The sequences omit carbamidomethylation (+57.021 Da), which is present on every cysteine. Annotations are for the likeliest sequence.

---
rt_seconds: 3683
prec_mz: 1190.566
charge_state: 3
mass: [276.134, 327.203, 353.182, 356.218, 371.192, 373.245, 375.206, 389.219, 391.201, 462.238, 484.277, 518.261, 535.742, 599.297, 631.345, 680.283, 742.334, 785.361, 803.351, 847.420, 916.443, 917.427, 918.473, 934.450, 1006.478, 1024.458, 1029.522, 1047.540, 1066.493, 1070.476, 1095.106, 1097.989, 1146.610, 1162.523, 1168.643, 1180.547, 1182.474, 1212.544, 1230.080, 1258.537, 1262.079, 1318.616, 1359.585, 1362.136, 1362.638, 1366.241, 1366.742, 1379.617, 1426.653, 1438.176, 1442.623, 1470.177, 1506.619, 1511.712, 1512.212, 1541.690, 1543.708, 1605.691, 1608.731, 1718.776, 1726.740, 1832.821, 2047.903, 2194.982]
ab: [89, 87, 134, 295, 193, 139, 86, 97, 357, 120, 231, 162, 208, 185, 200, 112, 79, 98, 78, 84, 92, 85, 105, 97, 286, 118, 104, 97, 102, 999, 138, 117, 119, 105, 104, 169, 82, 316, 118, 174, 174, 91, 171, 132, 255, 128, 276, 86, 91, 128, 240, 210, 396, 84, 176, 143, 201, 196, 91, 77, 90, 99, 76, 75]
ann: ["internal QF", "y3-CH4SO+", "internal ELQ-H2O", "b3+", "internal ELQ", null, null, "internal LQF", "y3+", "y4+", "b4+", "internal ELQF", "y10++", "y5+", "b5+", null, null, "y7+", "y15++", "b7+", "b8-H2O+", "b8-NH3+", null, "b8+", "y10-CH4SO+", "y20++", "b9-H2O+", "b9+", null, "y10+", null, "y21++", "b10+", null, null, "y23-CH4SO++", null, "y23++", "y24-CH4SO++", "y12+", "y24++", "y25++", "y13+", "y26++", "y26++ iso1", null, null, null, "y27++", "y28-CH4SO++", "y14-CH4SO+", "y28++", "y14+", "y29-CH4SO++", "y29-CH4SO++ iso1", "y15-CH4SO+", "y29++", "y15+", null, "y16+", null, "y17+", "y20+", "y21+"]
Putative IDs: {"IELQFSESLVTQFSGANLVM(ox)TGMPGMADHAPM(ox)K": 0.99}
Modifications: oxidation on M20 and oxidation on M32
Elemental formula: C154H245N39O50S4
Explained intensity: 83%
Taxon: Cupriavidus necator
Measured neutral mass: 3568.676 Da
Order taken from the database: I1-L3, T11-Q12, S14-A16, G22-M23, P24-M26, A27-D28, P31-K33

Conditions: Sample organism: Cupriavidus necator H16. Sample conditions: strain: H16 (DSM 428); genome: GCA_000009285.2; material: whole cells; setting: chemostat steady state; medium: minimal medium, ammonium limitation (fructose carbon source); dilution rate: 0.25 per hour. Proteolytic enzyme: trypsin. The peptide ions were fragmented by HCD; the mass spectrometer was Q Exactive HF.